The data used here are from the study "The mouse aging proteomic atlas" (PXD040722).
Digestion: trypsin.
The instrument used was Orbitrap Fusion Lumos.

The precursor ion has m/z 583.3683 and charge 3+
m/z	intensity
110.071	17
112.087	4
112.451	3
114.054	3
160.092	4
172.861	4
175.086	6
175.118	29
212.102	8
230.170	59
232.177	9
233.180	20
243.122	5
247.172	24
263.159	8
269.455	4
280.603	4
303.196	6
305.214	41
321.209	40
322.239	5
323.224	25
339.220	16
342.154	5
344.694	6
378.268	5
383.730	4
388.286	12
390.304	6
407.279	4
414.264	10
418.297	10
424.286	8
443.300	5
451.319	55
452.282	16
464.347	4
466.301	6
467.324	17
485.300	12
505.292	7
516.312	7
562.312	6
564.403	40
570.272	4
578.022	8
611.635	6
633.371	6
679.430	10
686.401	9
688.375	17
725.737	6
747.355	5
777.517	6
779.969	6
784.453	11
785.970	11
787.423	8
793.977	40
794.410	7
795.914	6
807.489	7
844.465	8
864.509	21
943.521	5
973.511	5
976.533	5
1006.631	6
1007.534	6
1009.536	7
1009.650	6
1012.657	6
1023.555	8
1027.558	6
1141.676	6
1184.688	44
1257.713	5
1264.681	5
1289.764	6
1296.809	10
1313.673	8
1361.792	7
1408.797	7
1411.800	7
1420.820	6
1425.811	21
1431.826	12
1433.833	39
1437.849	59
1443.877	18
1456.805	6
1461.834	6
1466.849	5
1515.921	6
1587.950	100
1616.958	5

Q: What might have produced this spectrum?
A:
1. [TMTpro]-FK[TMTpro]GQDLK[TMTpro] (99%)

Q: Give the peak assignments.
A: 451.32 y1; 1184.69 b5; 305.21 intact tag; 564.40 y2; 864.51 y5; 452.28 b1; 1296.81 y6; 679.43 y3; 424.29 a1; 807.49 y4

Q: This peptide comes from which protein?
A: RNA-binding protein 26 (Rbm26, Q6NZN0), residues 953 to 959.

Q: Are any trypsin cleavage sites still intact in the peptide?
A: 1 left uncut: after K2.

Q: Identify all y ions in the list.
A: y1, y2, y3, y4, y5 and y6.